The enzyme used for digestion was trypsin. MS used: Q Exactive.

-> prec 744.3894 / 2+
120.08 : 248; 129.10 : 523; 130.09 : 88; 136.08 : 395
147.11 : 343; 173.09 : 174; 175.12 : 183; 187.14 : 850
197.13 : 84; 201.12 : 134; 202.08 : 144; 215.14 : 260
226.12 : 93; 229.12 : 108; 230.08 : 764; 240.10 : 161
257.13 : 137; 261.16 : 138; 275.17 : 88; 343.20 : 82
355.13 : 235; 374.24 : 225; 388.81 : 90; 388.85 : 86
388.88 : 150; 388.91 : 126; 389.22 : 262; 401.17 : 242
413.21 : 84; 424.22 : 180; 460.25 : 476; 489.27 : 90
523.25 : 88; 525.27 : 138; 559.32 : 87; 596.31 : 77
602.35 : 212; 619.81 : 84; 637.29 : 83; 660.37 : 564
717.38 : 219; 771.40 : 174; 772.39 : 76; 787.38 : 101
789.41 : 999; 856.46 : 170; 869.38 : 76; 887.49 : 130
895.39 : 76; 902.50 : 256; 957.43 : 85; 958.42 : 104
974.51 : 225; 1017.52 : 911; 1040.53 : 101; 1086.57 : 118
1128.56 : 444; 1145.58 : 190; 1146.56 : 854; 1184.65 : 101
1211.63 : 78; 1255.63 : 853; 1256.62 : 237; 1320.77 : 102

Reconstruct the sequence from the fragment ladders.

The 2+ precursor at m/z 744.3894 corresponds to a neutral mass of 1486.764 Da.

y series, read from the C-terminus, starting from water plus a proton (19.018):
y1 147.11: +128.09 = K
y? 275.17: +128.06 = a gap consistent with Q, or A + G
y? 389.22: +114.05 = N
y? 460.25: +71.03 = A
y? 559.32: +99.07 = V
y? 660.37: +101.05 = T
y? 789.41: +129.04 = E
y? 902.50: +113.09 = L/I
y? 1017.52: +115.02 = D
y? 1145.58: +128.06 = Q
Whole peptide (MH+) minus the last y ion: 342.19 = a gap consistent with R + W

b ladder from the N-terminus, baseline proton = 1.007:
b2 215.14: +214.13 = a gap consistent with L/I + T
b3 343.20: +128.06 = Q

Result: [gap 214.13]QQDLETVAN[gap 128.06]K, incomplete where a mass is shown. I and L are not distinguished.

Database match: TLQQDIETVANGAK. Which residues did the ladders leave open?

214.13 = TL (calculated 214.132)
128.06 = GA (calculated 128.059)
Peptide mass: 1486.763 Da (calculated).

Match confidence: 0.99
Fragment ions: y1 at 147.11; y3 at 275.17; y4 at 389.22; y5 at 460.25; y6 at 559.32; y7 at 660.37; y8 at 789.41; y9 at 902.50; y10 at 1017.52; y11 at 1145.58; b2 at 215.14; b3 at 343.20; y1-H2O at 129.10; y1-NH3 at 130.09; y2-NH3 at 201.12; y8-H2O at 771.40; y8-NH3 at 772.39; y11-NH3 at 1128.56; y12-H2O at 1255.63; y12-NH3 at 1256.62; b2-H2O at 197.13; a2 at 187.14; internal-DI at 229.12; internal-QQ at 257.13